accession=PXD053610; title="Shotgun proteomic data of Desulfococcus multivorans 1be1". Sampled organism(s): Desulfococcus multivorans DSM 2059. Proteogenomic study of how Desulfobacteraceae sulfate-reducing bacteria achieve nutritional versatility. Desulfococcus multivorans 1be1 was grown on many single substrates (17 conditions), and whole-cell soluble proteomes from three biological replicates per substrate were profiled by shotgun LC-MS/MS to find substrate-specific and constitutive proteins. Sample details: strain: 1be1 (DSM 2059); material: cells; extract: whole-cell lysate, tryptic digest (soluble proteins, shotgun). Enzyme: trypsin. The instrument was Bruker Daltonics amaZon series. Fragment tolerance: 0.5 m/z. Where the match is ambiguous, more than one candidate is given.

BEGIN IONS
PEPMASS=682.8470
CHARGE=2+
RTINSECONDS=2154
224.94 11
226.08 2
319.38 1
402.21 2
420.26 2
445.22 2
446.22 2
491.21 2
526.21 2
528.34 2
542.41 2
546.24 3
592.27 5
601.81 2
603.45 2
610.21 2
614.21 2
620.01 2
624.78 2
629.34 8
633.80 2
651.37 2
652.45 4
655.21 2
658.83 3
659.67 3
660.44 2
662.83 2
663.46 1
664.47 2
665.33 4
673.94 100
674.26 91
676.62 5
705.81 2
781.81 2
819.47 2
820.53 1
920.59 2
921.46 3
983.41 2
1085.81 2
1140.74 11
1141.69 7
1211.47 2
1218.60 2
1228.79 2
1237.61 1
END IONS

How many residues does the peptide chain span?
14 residues in total.

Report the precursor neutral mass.
Mass (neutral) 1363.679 Da, computed as (m/z − 1.00728) × 2.

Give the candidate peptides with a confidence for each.
  HSGYTGGLTATTAK (secure)

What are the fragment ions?
592.27 is y(6) | 819.47 is y(9) | 920.59 is y(10) | 1140.74 is y(12) | 224.94 is b(2) | 546.24 is b(5) | 603.45 is b(6) | 1218.60 is b(13) | 402.21 is y(4)-H2O | 673.94 is p-H2O^2+ | 820.53 is y(9) isotope | 1141.69 is y(12) isotope

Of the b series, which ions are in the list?
b2, b5, b6 and b13.

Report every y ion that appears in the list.
y6, y9, y10 and y12.